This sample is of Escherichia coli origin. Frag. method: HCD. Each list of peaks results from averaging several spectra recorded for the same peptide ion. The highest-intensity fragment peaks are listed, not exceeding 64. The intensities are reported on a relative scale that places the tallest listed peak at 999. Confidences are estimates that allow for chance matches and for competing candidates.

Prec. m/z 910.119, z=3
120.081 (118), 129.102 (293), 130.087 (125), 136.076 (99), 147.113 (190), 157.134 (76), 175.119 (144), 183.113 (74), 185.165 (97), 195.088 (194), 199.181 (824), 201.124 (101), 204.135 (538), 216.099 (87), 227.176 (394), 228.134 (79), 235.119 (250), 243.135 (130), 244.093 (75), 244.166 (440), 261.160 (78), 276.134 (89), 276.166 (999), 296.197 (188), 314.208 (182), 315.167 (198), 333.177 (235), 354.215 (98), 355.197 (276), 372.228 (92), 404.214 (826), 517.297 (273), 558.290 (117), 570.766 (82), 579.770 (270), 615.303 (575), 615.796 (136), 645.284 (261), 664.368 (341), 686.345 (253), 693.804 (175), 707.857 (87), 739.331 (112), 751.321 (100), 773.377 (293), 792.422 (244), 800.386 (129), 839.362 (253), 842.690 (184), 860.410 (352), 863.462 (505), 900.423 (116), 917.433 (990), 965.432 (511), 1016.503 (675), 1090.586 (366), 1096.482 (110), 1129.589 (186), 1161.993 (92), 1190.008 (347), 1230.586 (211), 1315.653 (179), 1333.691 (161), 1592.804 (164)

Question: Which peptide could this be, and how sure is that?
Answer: LTHYEQLASDALAGEIVGSSAGGEQPK 99%

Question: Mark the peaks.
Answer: 917.433: y10, 1016.503: y11, 615.303: y6, 244.166: y2, 860.410: y9, 773.377: y8, 129.102: y1-H2O, 355.197: y3-NH3, 579.770: b10++, 686.345: y7, 147.113: y1, 1129.589: y12, 1315.653: y14, 800.386: b15++, 130.087: y1-NH3, 558.290: y5, 136.076: Imm-Y, 354.215: y3-H2O, 372.228: y3, 216.099: internal SAG, 570.766: b10-H2O++, 244.093: internal GGE

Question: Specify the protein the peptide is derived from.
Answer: Toxin YjjJ (yjjJ, P39410), residues 182 to 208.

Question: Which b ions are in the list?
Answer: b10 and b15.

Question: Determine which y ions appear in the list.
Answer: y1, y2, y3, y5, y6, y7, y8, y9, y10, y11, y12 and y14.

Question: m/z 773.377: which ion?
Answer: The peak at m/z 773.377 belongs to y8, i.e. the last 8 residues (SAGGEQPK), charge 1+.